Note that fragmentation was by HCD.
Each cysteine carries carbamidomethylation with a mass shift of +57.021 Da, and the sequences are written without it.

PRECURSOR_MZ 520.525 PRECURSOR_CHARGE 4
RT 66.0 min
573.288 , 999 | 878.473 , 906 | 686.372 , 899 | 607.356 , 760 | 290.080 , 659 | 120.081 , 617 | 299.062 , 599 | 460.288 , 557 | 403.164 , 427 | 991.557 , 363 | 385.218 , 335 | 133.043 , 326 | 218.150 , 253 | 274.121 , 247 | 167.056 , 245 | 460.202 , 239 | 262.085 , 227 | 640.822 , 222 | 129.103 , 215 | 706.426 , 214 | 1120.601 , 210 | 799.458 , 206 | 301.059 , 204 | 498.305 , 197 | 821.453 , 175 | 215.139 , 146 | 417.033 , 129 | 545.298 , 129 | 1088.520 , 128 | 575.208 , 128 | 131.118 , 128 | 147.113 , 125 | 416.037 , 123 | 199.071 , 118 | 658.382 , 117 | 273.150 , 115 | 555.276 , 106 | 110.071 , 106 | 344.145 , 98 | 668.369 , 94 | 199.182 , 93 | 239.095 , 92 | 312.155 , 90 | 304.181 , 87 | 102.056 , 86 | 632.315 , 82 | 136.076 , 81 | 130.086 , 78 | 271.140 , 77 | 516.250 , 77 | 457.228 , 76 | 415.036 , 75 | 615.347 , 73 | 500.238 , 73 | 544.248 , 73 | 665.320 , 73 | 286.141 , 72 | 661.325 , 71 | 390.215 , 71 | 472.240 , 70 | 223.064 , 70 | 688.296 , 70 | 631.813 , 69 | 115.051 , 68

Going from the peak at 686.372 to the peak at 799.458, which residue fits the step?
A residue mass of 113.084, that of leucine or isoleucine (L/I), matches the observed gap of 113.086.

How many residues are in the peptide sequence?
Residue count: 18.

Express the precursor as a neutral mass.
Neutral mass = 4 × (m/z − 1.00728) = 2078.071 Da.

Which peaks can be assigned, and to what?
460.288 [y4] | 607.356 [y5 +F] | 304.181 [y5++] | 706.426 [y6 +V] | 821.453 [y7 +D] | 878.473 [y8 +G] | 991.557 [y9 +I] | 1120.601 [y10 +E] | 640.822 [y11++ +C] | 460.202 [b4] | 573.288 [b5 +I] | 686.372 [b6 +I] | 799.458 [b7 +I] | 1088.520 [b9 +CE] | 115.051 [y1-H2O] | 631.813 [y11-H2O++] | 555.276 [b5-H2O] | 658.382 [a6] | 262.085 [CE-CO internal] | 274.121 [IC internal] | 286.141 [IGD internal] | 290.080 [CE internal] | 344.145 [DDI internal] | 403.164 [ICE internal] | 457.228 [DDII internal] | 472.240 [KDDI internal] | 516.250 [IICE internal] | 102.056 [immonium E] | 120.081 [immonium F] | 133.043 [immonium C(cam)] | 632.315 [y11-H2O++ isotope]

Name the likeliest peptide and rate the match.
TKDDIIICEIGDVFKAKN 99%